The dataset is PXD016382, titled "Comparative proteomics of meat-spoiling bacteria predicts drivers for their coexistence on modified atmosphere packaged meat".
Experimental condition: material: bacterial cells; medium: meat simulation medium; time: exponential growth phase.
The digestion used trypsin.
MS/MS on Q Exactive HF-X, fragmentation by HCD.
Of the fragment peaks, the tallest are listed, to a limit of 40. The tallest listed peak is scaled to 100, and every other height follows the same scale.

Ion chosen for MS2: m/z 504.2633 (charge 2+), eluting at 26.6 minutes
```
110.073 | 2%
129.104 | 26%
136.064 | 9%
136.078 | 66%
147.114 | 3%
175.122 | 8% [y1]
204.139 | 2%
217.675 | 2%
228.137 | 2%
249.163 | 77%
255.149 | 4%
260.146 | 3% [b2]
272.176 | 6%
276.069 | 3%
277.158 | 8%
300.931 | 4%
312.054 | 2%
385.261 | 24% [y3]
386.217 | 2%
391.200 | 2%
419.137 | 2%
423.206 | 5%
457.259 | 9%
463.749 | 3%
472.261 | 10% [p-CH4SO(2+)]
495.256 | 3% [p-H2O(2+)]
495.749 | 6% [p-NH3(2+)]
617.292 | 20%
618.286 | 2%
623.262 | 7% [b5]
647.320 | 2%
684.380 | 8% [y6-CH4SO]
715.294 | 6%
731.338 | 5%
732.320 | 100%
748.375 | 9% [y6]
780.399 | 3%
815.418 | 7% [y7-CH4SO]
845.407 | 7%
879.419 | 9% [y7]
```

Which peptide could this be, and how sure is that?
{"KMTM(ox)DPIR": "95%", "KMTM(ox)DIPR": "5%"}
Two adjacent residues could be the other way round.